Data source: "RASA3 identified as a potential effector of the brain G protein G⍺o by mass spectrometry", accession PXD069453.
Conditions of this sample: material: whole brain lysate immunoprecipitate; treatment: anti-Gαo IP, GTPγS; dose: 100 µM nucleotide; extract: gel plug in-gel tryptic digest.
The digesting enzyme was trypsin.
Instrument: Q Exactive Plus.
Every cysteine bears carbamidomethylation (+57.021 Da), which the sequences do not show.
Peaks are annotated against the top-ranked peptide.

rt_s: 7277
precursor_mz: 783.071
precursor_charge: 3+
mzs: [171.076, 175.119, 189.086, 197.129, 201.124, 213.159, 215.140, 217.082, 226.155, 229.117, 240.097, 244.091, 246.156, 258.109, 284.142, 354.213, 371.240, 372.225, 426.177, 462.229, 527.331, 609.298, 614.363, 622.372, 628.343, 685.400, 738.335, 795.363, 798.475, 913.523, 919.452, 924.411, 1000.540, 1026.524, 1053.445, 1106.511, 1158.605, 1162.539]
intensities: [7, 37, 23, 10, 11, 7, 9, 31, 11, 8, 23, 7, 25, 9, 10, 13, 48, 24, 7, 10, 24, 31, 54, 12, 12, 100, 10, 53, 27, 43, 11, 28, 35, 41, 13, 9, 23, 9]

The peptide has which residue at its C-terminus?
R = arginine.

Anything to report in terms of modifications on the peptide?
Yes. Present: deamidation on N14.

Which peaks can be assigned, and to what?
ion	m/z
y1 +R	175.119
y3 +PV	371.240
y5 +GV	527.331
y6 +S	614.363
y7 +A	685.400
y8 +L	798.475
y9 +N[Deamidated]	913.523
y10 +S	1000.540
y12 +GT	1158.605
b2 +SE	217.082
b9	1026.524
y3-NH3	354.213
a2	189.086
int VP	197.129
int N[Deamidated]L-CO	201.124
int PK	226.155
int N[Deamidated]L	229.117
int PKPWI	622.372

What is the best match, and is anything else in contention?
SETSPKPWIYGTSN[Deamidated]LASGVPVR, 98%

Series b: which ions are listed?
b2 and b9.

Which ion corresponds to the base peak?
m/z 685.400 is due to y7, that is, the last 7 residues (ASGVPVR), charge 1+.

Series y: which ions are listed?
y1, y3, y5, y6, y7, y8, y9, y10 and y12.

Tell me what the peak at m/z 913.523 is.
It is y9 at m/z 913.523: the last 9 residues (NLASGVPVR), charge 1+.